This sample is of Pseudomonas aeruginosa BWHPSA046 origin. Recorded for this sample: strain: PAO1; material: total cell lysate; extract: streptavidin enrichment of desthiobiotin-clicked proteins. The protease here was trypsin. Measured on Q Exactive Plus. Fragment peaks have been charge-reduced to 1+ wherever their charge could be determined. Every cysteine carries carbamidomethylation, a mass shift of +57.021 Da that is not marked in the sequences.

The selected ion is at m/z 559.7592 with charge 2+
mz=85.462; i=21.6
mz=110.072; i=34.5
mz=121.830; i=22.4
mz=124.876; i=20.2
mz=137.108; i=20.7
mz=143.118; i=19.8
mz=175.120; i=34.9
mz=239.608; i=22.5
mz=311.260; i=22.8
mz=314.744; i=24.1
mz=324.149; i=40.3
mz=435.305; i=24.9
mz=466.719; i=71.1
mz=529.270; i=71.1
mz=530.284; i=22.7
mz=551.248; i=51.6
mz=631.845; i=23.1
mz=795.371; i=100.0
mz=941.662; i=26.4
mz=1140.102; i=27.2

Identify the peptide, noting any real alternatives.
WHEHPQER (prob. 99%)

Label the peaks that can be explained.
175.120 (y1) | 529.270 (y4) | 795.371 (y6) | 466.719 (y7^2) | 324.149 (b2) | 551.248 (precursor-17^2) | 110.072 (imm. H)

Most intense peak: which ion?
What appears at m/z 795.371 is y6, namely the last 6 residues (EHPQER), charge 1+.

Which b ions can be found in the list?
b2.